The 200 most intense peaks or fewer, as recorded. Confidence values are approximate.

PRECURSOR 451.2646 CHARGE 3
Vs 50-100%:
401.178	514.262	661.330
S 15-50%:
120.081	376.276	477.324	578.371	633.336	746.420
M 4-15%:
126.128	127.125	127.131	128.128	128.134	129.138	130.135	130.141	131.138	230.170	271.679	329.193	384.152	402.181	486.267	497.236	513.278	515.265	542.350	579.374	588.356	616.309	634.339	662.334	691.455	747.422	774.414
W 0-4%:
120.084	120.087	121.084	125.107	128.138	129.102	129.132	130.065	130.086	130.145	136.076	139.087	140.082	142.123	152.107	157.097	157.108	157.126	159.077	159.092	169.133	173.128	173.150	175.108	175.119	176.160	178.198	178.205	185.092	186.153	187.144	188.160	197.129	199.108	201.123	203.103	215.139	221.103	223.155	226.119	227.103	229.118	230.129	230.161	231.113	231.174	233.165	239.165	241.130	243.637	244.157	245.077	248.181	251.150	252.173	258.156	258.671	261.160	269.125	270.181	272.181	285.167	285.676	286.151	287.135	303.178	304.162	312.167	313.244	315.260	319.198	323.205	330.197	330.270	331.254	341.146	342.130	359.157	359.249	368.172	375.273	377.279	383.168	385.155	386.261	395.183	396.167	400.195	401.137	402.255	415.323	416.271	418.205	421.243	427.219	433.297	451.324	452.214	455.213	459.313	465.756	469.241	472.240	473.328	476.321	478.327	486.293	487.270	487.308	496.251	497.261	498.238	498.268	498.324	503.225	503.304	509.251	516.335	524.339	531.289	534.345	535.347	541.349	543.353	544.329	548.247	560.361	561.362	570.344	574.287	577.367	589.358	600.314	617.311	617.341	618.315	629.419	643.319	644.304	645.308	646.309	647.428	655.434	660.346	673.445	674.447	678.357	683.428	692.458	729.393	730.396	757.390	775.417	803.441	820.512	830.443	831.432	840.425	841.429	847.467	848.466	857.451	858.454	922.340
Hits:
1. REDLFITTK[+229.1629] (0.65)
2. REDIFLTTK[+229.1629] (0.30)
Measured neutral mass: 1350.772 Da
Identified fragments for the first candidate: b3 401.178, b4 514.262, b5 661.330, y2 477.324, y1 376.276, imm. F 120.081, a5 633.336, y3 578.371, a6 746.420, whole tag 230.170, tag reporter 130.141, b3-NH3 384.152, tag reporter 126.128, tag reporter 129.138, b5 13C 662.334, tag reporter 130.135, tag reporter 127.131, tag reporter 131.138, tag reporter 128.128, tag reporter 128.134, b3 13C 402.181, b6 774.414, a5 13C 634.339, b4 13C 515.265, y4 691.455, y3 13C 579.374, tag reporter 127.125, a4 486.267, a6 13C 747.422, b4-NH3 497.236, y4-H2O 673.445, y2 13C 478.327, tag reporter 129.132, b2 286.151, b7-H2O 857.451, y1 13C 377.279, y2-H2O 459.313, y3-H2O 560.361, b5-NH3 644.304, b3-H2O 383.168, internal-TT-H2O 185.092, internal-TT-CO 175.108, imm. F 13C 121.084, b6 13C 775.417, b2-NH3 269.125, internal-IT-CO 187.144, internal-IT 215.139, internal-LF-CO 233.165, b4-H2O 496.251, y1-NH3 359.249, b7-H2O 13C 858.454, internal-IT-H2O 197.129, y2²⁺ 239.165, y4 13C 692.458, internal-TT 203.103, y2-H2O²⁺ 230.161, b5-H2O 643.319, y5-H2O 820.512, b3-NH3 13C 385.155, y4-H2O 13C 674.447, b4-NH3 13C 498.238, b5-NH3 13C 645.308, a2 258.156, internal-DL-CO 201.123, whole tag 13C 231.174, a4 13C 487.270, b5-NH3 13C2 646.309, internal-LF 261.160, tag reporter 128.138, y3-H2O 13C 561.362, internal-DL 229.118, internal-ED 245.077, b6-NH3 757.390, tag reporter 130.145

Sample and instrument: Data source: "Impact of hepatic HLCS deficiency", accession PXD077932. The sample was taken from Mus musculus. Conditions of this sample: run type: fraction series; material: liver; genotype: Hlcs floxed; time: 24 h fasted; tmt mix: eGFP-injected control and iCre-injected Hlcs liver knockout; fraction: 17. Cleavage enzyme: trypsin. The fragmentation method was HCD, and the measurements were made on Orbitrap Fusion Lumos.